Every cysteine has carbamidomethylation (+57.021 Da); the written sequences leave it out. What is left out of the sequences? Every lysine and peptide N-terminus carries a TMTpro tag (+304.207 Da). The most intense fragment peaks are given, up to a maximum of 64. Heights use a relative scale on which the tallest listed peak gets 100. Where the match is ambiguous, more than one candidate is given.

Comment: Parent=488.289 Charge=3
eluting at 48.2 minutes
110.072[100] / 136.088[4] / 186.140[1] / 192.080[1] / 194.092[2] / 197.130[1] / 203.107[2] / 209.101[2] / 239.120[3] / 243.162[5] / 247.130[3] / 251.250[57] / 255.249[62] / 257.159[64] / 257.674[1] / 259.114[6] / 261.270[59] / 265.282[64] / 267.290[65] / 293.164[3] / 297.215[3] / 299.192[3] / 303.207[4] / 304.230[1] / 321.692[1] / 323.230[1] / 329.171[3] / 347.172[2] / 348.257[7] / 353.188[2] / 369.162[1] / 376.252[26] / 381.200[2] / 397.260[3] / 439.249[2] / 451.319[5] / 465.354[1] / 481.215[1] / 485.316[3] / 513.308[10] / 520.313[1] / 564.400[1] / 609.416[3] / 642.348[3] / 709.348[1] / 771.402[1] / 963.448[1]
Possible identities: {"AHEEQLK": "confident"}
Modifications: only the fixed ones
Share of listed intensity explained: 37%
Bonds covered: 6 of 6
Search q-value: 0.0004
Precursor neutral mass: 1461.845 Da
Order taken from the database: none
Assigned peaks: 110.072 (immonium H); 257.159 (b2++); 376.252 (b1+); 513.308 (b2+); 348.257 (a1+); 451.319 (y1+); 485.316 (a2+); 642.348 (b3+); 771.402 (b4+); 564.400 (y2+)

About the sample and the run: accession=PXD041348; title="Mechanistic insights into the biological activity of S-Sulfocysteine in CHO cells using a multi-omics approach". Origin (species): Cricetulus griseus. Sample details: run type: fraction series; strain: CHO-K1 GS; material: cells; extract: tryptic peptides, high pH reversed-phase fraction; fraction: fraction 1. For digestion, trypsin was used. Source instrument: timsTOF Pro.